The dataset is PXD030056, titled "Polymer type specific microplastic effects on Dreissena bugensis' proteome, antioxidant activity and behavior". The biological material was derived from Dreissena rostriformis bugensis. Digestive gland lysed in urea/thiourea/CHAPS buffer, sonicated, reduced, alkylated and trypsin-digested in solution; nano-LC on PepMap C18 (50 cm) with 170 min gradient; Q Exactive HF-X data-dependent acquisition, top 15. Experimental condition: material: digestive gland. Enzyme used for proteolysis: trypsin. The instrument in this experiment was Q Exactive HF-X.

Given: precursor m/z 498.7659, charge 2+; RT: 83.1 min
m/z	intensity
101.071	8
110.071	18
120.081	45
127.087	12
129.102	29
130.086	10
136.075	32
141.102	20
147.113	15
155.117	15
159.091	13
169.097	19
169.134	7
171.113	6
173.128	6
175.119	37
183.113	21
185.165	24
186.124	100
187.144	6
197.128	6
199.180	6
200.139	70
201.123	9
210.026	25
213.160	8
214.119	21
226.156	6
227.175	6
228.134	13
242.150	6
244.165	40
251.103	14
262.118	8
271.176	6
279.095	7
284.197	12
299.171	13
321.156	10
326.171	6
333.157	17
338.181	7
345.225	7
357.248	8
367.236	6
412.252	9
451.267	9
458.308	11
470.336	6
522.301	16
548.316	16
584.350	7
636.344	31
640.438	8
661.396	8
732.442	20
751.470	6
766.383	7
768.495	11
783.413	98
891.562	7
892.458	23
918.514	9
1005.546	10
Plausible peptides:
1) NVFNAIYR (confidence 99%)
Modified residues: none
Chemical formula: C46H69N13O12
Theoretical neutral mass: 995.5189 Da
Precursor error: -1.6 ppm
Share of listed intensity explained: 40%
Bonds covered: 6 of 7
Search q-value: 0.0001
Source protein: Mitochondrial 2-oxoglutarate/malate carrier protein (DPMN_124131, A0A9D4GS61)
Residues: 157-164
Observed mass: 995.517 Da
Annotation: 186.124: a2; 783.413: y6; 120.081: immonium F; 175.119: y1; 136.075: immonium Y; 636.344: y5; 214.119: b2; 333.157: internal FNA; 522.301: y4; 299.171: internal NAI; 321.156: y2-NH3; 451.267: y3; 766.383: y6-NH3; 338.181: y2